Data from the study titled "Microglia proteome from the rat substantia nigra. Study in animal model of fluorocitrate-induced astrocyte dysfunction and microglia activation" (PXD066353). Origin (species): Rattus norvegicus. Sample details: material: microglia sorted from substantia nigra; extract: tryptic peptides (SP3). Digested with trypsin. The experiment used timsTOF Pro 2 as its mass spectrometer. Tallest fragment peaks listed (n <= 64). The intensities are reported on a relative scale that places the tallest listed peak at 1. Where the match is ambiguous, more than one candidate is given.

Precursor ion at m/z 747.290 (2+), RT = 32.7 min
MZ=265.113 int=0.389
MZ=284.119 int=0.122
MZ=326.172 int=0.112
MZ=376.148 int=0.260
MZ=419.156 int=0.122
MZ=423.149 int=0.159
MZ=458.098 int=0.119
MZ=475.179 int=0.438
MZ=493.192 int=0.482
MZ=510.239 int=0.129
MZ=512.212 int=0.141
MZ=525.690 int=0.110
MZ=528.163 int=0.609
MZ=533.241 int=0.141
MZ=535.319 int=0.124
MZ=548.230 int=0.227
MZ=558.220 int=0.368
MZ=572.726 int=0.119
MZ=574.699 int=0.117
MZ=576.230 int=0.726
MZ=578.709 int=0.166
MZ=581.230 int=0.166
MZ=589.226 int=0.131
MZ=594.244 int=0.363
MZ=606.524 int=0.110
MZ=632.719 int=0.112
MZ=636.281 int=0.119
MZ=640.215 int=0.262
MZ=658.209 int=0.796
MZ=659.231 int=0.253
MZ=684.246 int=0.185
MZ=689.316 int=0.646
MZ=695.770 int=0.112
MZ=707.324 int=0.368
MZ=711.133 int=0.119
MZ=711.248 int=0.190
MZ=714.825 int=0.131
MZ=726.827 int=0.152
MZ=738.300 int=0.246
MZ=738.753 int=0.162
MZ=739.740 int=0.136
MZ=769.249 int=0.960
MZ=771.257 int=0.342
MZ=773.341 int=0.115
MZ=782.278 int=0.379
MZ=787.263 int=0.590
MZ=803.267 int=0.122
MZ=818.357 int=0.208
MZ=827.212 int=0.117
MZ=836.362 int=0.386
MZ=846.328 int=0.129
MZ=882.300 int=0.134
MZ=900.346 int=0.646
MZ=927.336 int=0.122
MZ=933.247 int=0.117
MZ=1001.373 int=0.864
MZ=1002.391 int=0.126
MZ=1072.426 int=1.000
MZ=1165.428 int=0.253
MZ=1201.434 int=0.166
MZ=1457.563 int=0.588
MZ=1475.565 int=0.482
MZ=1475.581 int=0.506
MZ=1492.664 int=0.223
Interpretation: unknown
Observed mass: 1492.565 Da